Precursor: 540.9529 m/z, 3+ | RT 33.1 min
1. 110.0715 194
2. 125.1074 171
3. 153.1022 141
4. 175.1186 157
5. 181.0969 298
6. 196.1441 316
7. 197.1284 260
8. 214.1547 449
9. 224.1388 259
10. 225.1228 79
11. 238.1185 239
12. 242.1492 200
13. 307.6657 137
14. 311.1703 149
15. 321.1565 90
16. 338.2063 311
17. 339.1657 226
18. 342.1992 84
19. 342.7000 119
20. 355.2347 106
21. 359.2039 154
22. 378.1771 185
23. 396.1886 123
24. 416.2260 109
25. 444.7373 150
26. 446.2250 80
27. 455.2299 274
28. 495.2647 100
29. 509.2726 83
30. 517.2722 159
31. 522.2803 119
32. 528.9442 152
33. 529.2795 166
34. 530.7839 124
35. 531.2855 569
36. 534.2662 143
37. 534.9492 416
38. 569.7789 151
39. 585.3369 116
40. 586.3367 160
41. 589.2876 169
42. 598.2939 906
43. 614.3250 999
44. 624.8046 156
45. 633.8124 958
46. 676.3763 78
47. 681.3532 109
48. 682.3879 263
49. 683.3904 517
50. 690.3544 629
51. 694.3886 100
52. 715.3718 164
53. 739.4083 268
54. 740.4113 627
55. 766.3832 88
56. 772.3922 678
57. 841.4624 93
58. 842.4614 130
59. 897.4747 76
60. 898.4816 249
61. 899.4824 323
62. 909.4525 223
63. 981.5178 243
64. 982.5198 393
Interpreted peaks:
m/z 175.1186: y1 +R
m/z 359.2039: y3 +PS
m/z 517.2722: y5 +SA
m/z 614.3250: y6 +P
m/z 307.6657: y6 2+
m/z 715.3718: y7 +T
m/z 772.3922: y8 +G
m/z 909.4525: y9 +H
m/z 455.2299: y9 2+
m/z 534.2662: y11 2+ +GT
m/z 569.7789: y12 2+ +A
m/z 598.2939: y13 2+ +G
m/z 633.8124: y14 2+ +A
m/z 690.3544: y15 2+ +L
m/z 242.1492: b2 +QL
m/z 355.2347: b3 +L
m/z 446.2250: y9-H2O 2+
m/z 589.2876: y13-H2O 2+
m/z 624.8046: y14-H2O 2+
m/z 681.3532: y15-H2O 2+
m/z 224.1388: b2-H2O
m/z 225.1228: b2-NH3
m/z 338.2063: b3-NH3
m/z 694.3886: b8-H2O
m/z 416.2260: b9-H2O 2+
m/z 444.7373: b10-H2O 2+
m/z 495.2647: b11-H2O 2+
m/z 214.1547: a2
m/z 534.9492: precursor-H2O 3+
m/z 110.0715: immonium H
Proposed sequence: QLLAGAGTHGTPSAPSR (confident, 99%)
Cleavages seen: 12 of 16; Source protein: Pleckstrin homology domain-containing family G member 5 (PLEKHG5, O94827); Position in protein: 884-900; Protein's organism: Homo sapiens

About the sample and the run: Organism(s): Homo sapiens. The method of fragmentation was HCD.